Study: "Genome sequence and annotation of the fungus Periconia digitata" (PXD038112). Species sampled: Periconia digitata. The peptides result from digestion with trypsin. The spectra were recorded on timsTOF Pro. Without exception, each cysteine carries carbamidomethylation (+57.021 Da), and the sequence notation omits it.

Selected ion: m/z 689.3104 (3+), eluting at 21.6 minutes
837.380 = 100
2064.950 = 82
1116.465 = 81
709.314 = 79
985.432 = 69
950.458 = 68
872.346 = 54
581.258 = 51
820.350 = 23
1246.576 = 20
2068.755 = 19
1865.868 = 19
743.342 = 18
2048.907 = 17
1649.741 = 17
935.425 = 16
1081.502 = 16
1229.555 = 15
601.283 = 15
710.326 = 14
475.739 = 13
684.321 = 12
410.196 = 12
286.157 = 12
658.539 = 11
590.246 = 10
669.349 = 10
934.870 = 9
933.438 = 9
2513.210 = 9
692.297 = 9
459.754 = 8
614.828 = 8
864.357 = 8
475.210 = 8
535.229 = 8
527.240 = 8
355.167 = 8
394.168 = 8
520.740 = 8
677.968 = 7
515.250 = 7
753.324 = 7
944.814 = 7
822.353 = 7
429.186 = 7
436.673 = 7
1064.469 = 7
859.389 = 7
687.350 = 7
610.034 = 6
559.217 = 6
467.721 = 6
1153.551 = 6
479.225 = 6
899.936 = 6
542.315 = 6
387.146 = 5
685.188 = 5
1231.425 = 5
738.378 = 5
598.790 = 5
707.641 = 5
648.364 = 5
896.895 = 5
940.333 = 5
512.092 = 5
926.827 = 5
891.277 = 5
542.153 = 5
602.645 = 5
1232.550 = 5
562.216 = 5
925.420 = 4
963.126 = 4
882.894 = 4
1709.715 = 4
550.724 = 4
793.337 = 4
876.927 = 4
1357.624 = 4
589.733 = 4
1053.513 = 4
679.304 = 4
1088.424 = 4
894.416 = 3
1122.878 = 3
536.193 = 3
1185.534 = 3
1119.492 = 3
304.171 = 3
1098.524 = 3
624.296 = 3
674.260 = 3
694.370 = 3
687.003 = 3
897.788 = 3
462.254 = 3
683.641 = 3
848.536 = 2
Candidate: AQYEHDQLMLQQYDQR
Conf.: fairly confident, 90%
Modified residues: none
Error: -11.1 ppm
Explained intensity: 53%
Bonds covered: 6 of 15
Protein: Cytoskeleton assembly control protein (PDIGIT_LOCUS8702, A0A9W4UFQ7)
Order not shown by the fragments: A1-Q7, Y13-R16
Fragment annotation: 837.380: y6 | 1116.465: b9 | 709.314: y5 | 985.432: b8 | 950.458: y7 | 872.346: b7 | 581.258: y4 | 820.350: y6-NH3 | 743.342: b12++ | 1081.502: y8 | 1229.555: b10 | 710.326: y11-H2O++ | 475.739: y7++ | 410.196: y6-H2O++ | 933.438: y7-NH3 | 692.297: y5-NH3 | 355.167: y5++ | 436.673: b7++ | 1064.469: y8-NH3 | 925.420: y14-NH3++ | 1357.624: b11 | 679.304: b11++ | 683.641: precursor-NH3+++